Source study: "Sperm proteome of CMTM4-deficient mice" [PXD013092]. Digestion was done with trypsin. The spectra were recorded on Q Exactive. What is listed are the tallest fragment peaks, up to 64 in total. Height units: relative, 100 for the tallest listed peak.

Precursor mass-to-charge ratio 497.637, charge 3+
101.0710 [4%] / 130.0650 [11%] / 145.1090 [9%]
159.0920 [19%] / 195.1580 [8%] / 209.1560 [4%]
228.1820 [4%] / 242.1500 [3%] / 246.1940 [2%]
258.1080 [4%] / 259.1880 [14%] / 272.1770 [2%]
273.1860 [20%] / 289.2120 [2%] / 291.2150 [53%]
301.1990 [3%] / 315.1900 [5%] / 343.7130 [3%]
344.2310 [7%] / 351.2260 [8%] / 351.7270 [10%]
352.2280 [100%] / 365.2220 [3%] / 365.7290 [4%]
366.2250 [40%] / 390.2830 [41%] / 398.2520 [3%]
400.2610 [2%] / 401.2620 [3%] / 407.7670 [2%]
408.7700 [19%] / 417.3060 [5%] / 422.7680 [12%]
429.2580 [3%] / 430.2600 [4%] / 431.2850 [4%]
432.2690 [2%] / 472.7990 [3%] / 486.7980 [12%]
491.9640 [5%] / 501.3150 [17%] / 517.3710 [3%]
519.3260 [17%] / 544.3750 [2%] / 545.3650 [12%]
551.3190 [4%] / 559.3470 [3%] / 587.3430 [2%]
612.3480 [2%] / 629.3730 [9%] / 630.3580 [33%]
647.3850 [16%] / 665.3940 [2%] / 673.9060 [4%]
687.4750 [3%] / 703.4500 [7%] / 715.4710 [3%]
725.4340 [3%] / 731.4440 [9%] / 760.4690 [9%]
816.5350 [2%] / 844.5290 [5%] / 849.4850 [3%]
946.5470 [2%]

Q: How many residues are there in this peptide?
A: 8 residues in total.

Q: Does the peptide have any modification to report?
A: Yes, list an iTRAQ 4-plex tag on the N-terminus, an iTRAQ 4-plex tag on K1 and an iTRAQ 4-plex tag on K8.

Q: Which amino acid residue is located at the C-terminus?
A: It is lysine (K).

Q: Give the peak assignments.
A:
y1 +K(itraq4) 291.2150
y2 +V 390.2830
y3 +E 519.3260
y4 +Q 647.3850
y5 +L 760.4690
y6 +W 946.5470
b1 +(itraq4)-K(itraq4) 417.3060
b1++ 209.1560
b2 +Q 545.3650
b2++ 273.1860
b3 +W 731.4440
b3++ 366.2250
b4 +L 844.5290
b4++ 422.7680
b5++ +Q 486.7980
b6++ +E 551.3190
y3-H2O 501.3150
y4-H2O 629.3730
y4-NH3 630.3580
y4-H2O++ 315.1900
a2 517.3710
a3 703.4500
a4 816.5350
precursor-NH3+++ 491.9640
internal LQ 242.1500
internal QE 258.1080
imm Q 101.0710
imm W 159.0920
cleaved tag 145.1090

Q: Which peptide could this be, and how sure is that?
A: (itraq4)-K(itraq4)QWLQEVK(itraq4)
Confidence in the match: 0.99

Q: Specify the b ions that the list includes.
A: b1, b2, b3, b4, b5 and b6.